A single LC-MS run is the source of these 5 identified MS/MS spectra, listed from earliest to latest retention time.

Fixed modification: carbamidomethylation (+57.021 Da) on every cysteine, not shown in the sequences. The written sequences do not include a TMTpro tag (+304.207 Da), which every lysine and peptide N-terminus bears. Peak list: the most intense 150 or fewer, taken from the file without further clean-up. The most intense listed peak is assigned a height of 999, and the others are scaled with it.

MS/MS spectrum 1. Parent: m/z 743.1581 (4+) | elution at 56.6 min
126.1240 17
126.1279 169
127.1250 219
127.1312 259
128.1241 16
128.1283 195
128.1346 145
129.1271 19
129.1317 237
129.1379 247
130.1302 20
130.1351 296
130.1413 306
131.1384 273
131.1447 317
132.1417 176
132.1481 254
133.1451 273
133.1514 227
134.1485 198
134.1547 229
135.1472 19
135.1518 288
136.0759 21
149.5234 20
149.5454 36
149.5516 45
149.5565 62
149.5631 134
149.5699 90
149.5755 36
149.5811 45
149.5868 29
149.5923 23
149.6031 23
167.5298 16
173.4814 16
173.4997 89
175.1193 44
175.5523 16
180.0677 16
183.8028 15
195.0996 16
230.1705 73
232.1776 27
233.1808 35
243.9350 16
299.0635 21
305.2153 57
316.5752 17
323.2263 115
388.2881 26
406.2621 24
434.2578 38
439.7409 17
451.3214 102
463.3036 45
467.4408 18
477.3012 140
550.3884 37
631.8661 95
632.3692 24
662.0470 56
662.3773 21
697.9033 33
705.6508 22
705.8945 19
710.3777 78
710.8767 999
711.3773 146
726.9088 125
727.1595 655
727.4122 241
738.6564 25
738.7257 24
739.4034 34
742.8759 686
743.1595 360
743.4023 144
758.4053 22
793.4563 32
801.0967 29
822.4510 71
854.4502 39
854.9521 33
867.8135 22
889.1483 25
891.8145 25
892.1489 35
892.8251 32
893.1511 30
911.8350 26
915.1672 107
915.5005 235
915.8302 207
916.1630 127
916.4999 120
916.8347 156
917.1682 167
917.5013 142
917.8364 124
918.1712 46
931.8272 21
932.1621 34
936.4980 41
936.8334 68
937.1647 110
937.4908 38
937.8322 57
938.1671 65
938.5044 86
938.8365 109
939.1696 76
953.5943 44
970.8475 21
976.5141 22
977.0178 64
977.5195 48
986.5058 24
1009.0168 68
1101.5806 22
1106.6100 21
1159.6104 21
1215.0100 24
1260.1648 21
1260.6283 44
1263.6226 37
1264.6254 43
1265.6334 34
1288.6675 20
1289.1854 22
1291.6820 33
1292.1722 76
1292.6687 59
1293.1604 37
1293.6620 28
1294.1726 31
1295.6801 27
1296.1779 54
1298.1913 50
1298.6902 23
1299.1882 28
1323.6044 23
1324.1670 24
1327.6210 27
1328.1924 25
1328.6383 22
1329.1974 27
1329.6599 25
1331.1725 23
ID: ESKPPDSSKDECM[Oxidation]VK 90%
Formula: C102[13C]28H217N23[15N]8O41S2 | Theoretical neutral mass: 2968.5992 Da | Explained intensity: 50% | Order not shown by the fragments: S2-K3, P4-D6, S7-D10, E11-C12
Peaks accounted for: y1 at 451.3214, y2 at 550.3884, y5 at 986.5058, y9^2 at 854.4502, y12^2 at 1009.0168, b1 at 434.2578, b3 at 953.5943, b3^2 at 477.3012, b6^2 at 631.8661, b10^3 at 662.0470, b12^3 at 758.4053, b14^2 at 1260.1648, y4-64 at 793.4563, y9-64^2 at 822.4510, y12-64^2 at 977.0178, a1 at 406.2621, precursor-64^4 at 727.1595, precursor-18^4 at 738.6564, precursor^4 at 743.1595, tag ion at 305.2153, tag reporter at 126.1240, tag reporter at 126.1279, tag reporter at 127.1250, tag reporter at 127.1312, tag reporter at 128.1241, tag reporter at 128.1283, tag reporter at 128.1346, tag reporter at 129.1271, tag reporter at 129.1317, tag reporter at 129.1379, tag reporter at 130.1302, tag reporter at 130.1351, tag reporter at 130.1413, tag reporter at 131.1384, tag reporter at 131.1447, tag reporter at 132.1417, tag reporter at 132.1481, tag reporter at 133.1451, tag reporter at 133.1514, tag reporter at 134.1485, tag reporter at 134.1547, tag reporter at 135.1472, tag reporter at 135.1518, b6^2+i at 632.3692, b10^3+i at 662.3773, precursor-64^4+i at 727.4122, y9^2+i at 854.9521, y12-64^2+i at 977.5195

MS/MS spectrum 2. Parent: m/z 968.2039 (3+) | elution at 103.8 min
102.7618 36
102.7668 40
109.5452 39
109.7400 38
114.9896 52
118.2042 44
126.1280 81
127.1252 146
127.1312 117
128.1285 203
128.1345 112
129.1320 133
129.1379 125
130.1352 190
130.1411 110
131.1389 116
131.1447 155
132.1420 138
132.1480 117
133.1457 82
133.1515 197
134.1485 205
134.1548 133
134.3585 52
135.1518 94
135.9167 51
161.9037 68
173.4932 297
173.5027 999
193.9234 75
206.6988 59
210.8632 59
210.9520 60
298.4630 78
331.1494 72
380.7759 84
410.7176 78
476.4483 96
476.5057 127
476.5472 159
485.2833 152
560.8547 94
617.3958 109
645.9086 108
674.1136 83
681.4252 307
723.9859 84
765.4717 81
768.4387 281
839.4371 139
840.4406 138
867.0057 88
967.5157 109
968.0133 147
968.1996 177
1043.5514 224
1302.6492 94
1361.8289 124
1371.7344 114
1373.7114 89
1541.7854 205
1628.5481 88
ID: QKPTGIGAPAACVSSTPSVPAAAR 90%
Formula: C113[13C]14H214N32[15N]4O38S | Theoretical neutral mass: 2901.5992 Da | Explained intensity: 50% | Order not shown by the fragments: Q1-G5, P9-A10, C12-V13, S14-T16, P17-V19, P20-R24
Peaks accounted for: y5 at 485.2833, y8 at 768.4387, y11 at 1043.5514, y13 at 1302.6492, y16 at 1541.7854, b5^2 at 560.8547, b6^2 at 617.3958, b7^2 at 645.9086, b8^2 at 681.4252, b10^2 at 765.4717, tag reporter at 126.1280, tag reporter at 127.1252, tag reporter at 127.1312, tag reporter at 128.1285, tag reporter at 128.1345, tag reporter at 129.1320, tag reporter at 129.1379, tag reporter at 130.1352, tag reporter at 130.1411, tag reporter at 131.1389, tag reporter at 131.1447, tag reporter at 132.1420, tag reporter at 132.1480, tag reporter at 133.1457, tag reporter at 133.1515, tag reporter at 134.1485, tag reporter at 134.1548, tag reporter at 135.1518

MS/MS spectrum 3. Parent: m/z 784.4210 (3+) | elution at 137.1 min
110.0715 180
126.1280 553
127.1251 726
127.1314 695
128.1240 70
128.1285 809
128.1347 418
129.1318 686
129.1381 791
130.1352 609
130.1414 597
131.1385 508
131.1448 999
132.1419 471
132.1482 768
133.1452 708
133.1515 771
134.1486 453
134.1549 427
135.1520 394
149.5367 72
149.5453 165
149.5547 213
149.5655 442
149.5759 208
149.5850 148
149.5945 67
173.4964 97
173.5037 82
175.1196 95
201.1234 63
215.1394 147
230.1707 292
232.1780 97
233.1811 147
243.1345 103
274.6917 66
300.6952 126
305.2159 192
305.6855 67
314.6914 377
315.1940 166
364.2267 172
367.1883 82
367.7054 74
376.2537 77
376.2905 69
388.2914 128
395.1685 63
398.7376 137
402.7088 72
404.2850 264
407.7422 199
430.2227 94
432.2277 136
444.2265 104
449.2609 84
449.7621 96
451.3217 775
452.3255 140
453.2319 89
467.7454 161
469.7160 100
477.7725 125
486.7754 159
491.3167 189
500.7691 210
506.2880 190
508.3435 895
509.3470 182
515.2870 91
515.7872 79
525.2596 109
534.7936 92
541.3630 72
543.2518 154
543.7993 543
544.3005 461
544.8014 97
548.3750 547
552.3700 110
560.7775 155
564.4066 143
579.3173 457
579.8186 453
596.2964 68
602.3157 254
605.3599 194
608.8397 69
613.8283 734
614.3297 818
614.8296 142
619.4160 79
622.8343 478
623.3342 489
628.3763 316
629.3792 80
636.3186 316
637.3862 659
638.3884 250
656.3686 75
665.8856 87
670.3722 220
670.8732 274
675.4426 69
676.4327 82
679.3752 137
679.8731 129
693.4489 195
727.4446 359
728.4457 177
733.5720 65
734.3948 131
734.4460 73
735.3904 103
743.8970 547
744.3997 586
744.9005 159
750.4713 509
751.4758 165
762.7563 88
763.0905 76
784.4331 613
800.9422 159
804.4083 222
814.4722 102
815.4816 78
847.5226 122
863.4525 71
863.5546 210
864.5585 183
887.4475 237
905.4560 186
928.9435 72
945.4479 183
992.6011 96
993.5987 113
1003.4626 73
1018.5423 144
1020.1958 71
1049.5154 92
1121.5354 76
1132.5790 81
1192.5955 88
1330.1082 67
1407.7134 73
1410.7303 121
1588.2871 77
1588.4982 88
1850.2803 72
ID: ESDPATINAATEIDAPK 90%
Formula: C89[13C]14H169N21[15N]4O36 | Theoretical neutral mass: 2350.2513 Da | Explained intensity: 42% | Order not shown by the fragments: E1-D3, P4-A5, A9-E12
Peaks accounted for: y1 at 451.3217, y2 at 548.3750, y2^2 at 274.6917, y3 at 619.4160, y4 at 734.4460, y5 at 847.5226, b3 at 636.3186, b5 at 804.4083, b6 at 905.4560, b7 at 1018.5423, b8 at 1132.5790, y13-18^2 at 800.9422, b6-18 at 887.4475, precursor^3 at 784.4331, tag ion at 305.2159, tag reporter at 126.1280, tag reporter at 127.1251, tag reporter at 127.1314, tag reporter at 128.1240, tag reporter at 128.1285, tag reporter at 128.1347, tag reporter at 129.1318, tag reporter at 129.1381, tag reporter at 130.1352, tag reporter at 130.1414, tag reporter at 131.1385, tag reporter at 131.1448, tag reporter at 132.1419, tag reporter at 132.1482, tag reporter at 133.1452, tag reporter at 133.1515, tag reporter at 134.1486, tag reporter at 134.1549, tag reporter at 135.1520, y1+i at 452.3255
Likely co-fragmented peptide: VSHVSTGGGASLELLEGK/3 at m/z 783.78, with b2 at 491.3167, y2 at 508.3435, b3 at 628.3763, y3 at 637.3862, b4 at 727.4446, y4 at 750.4713, b5 at 814.4722, y5 at 863.5546, y6 at 992.6011

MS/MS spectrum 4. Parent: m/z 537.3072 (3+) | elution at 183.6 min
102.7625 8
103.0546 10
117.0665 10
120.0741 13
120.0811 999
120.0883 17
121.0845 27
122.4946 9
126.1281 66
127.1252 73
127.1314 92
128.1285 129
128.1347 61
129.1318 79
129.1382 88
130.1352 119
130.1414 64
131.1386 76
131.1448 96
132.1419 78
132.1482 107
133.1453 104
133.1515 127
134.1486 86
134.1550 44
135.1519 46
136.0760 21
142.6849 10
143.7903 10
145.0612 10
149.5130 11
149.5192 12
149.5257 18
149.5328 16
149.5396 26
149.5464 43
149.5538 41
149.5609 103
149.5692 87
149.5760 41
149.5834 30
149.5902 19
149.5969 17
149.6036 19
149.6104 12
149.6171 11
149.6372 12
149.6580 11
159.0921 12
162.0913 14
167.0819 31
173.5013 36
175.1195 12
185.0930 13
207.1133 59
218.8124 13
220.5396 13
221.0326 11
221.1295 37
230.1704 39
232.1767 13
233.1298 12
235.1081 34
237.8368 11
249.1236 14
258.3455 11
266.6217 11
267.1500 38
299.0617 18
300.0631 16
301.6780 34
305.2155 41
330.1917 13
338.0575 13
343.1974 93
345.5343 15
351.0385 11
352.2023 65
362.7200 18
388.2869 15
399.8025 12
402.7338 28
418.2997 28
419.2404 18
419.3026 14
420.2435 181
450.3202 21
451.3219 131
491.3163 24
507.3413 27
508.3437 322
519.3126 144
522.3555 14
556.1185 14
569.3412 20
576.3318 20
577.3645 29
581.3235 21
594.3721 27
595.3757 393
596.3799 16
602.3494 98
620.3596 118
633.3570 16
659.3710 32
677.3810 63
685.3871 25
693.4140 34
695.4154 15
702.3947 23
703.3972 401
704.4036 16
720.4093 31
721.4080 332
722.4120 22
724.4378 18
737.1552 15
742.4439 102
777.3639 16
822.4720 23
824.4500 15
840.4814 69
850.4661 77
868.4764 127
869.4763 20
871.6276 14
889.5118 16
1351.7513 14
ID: DVTTFFSGK 99%
Formula: C62[13C]14H118N12[15N]4O21 | Theoretical neutral mass: 1608.9009 Da | Explained intensity: 75% | Order not shown by the fragments: none
Peaks accounted for: y1 at 451.3219, y2 at 508.3437, y3 at 595.3757, y4 at 742.4439, y5 at 889.5118, b1 at 420.2435, b2 at 519.3126, b3 at 620.3596, b4 at 721.4080, b5 at 868.4764, y3-18 at 577.3645, y4-18 at 724.4378, y4-18^2 at 362.7200, b3-18 at 602.3494, b4-18 at 703.3972, b5-18 at 850.4661, a2 at 491.3163, a4 at 693.4140, a5 at 840.4814, int SG-28 at 117.0665, int SG at 145.0612, int FS-28 at 207.1133, int TF-28 at 221.1295, int FS at 235.1081, int TF at 249.1236, imm F at 120.0811, tag ion at 305.2155, tag reporter at 126.1281, tag reporter at 127.1252, tag reporter at 127.1314, tag reporter at 128.1285, tag reporter at 128.1347, tag reporter at 129.1318, tag reporter at 129.1382, tag reporter at 130.1352, tag reporter at 130.1414, tag reporter at 131.1386, tag reporter at 131.1448, tag reporter at 132.1419, tag reporter at 132.1482, tag reporter at 133.1453, tag reporter at 133.1515, tag reporter at 134.1486, tag reporter at 134.1550, tag reporter at 135.1519, imm F+i at 121.0845, y3+i at 596.3799, b4-18+i at 704.4036, b4+i at 722.4120, b5+i at 869.4763

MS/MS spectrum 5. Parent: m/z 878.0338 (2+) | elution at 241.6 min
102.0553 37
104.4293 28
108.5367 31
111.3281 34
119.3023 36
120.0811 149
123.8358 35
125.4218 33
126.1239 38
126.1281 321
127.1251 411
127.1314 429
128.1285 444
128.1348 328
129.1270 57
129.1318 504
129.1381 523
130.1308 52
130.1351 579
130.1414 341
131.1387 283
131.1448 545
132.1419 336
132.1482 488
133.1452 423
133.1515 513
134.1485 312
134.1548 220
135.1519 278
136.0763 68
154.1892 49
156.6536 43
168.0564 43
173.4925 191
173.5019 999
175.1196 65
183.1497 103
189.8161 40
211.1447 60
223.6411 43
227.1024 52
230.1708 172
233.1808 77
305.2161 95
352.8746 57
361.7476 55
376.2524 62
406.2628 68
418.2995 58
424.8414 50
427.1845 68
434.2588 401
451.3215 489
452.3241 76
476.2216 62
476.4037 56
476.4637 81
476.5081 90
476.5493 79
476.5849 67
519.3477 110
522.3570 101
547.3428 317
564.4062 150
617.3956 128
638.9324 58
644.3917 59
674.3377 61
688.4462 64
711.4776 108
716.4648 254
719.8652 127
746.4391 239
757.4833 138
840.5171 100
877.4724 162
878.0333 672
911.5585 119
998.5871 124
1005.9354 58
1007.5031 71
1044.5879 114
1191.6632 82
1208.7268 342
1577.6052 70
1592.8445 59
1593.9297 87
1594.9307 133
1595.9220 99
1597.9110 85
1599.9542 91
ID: ELPLSAEFLK 99%
Formula: C70[13C]14H137N13[15N]4O22 | Theoretical neutral mass: 1754.0475 Da | Explained intensity: 69% | Order not shown by the fragments: none
Peaks accounted for: y1 at 451.3215, y2 at 564.4062, y3 at 711.4776, y4 at 840.5171, y5 at 911.5585, y6 at 998.5871, y8 at 1208.7268, b1 at 434.2588, b2 at 547.3428, b3 at 644.3917, b4 at 757.4833, b7 at 1044.5879, b8 at 1191.6632, a1 at 406.2628, a2 at 519.3477, precursor^2 at 878.0333, imm E at 102.0553, imm F at 120.0811, tag ion at 305.2161, tag reporter at 126.1239, tag reporter at 126.1281, tag reporter at 127.1251, tag reporter at 127.1314, tag reporter at 128.1285, tag reporter at 128.1348, tag reporter at 129.1270, tag reporter at 129.1318, tag reporter at 129.1381, tag reporter at 130.1308, tag reporter at 130.1351, tag reporter at 130.1414, tag reporter at 131.1387, tag reporter at 131.1448, tag reporter at 132.1419, tag reporter at 132.1482, tag reporter at 133.1452, tag reporter at 133.1515, tag reporter at 134.1485, tag reporter at 134.1548, tag reporter at 135.1519, y1+i at 452.3241

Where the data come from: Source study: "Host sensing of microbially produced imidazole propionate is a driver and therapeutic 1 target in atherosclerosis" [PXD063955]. This one is from Mus musculus. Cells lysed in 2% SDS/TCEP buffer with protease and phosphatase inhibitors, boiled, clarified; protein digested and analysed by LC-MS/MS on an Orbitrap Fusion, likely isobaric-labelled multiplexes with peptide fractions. Enzyme used for proteolysis: trypsin. Measured on Orbitrap Fusion (HCD).